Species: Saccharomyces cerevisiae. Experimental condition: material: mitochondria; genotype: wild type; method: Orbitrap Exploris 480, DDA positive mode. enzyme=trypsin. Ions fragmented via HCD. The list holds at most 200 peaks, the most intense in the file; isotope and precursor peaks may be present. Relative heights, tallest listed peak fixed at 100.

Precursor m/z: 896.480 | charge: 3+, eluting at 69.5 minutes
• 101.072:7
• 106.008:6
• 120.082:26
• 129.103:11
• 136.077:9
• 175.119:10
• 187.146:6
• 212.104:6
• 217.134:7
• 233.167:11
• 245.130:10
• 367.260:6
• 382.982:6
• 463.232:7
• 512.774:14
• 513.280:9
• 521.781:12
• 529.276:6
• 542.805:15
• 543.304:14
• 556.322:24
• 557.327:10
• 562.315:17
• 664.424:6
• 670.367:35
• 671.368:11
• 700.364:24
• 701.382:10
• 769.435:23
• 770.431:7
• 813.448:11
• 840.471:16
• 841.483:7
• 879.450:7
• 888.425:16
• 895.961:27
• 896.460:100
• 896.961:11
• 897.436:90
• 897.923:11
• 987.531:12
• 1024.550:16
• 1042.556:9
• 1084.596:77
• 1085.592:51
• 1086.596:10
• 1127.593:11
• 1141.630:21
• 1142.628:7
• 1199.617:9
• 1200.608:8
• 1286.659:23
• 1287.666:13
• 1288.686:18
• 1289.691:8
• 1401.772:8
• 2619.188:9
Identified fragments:
101.072  Imm-Q
120.082  Imm-F
175.119  y1
212.104  int NP
217.134  int PF-CO
245.130  int PF
512.774  b9-H2O 2+
513.280  b9-H2O 2+ isotope
521.781  b9 2+
529.276  int PFAVN
542.805  y10 2+
543.304  y10 2+ isotope
556.322  y5
557.327  y5 isotope
562.315  b10-H2O 2+
670.367  y6
671.368  y6 isotope
700.364  b6
701.382  b12 2+
769.435  y7
813.448  b7
840.471  y8
987.531  y9
1024.550  b9-H2O
1042.556  b9
1084.596  y10
1085.592  y10 isotope
1086.596  y10 2nd isotope
1141.630  b10
1142.628  b10 isotope
1199.617  y11
1286.659  y12
1287.666  y12 isotope
1288.686  b11
1289.691  b11 isotope
1401.772  b12
Rank 1: KQVETNLQTVFISDPFAVNPVNAR - firm
PTMs: none | Calculated mass: 2686.4079 Da | Matched intensity: 62% | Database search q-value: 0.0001 | Source protein: DNA-directed RNA polymerase, mitochondrial (RPO41, P13433) | Residues whose order the peaks leave open: K1-N6, Q8-T9, P20-A23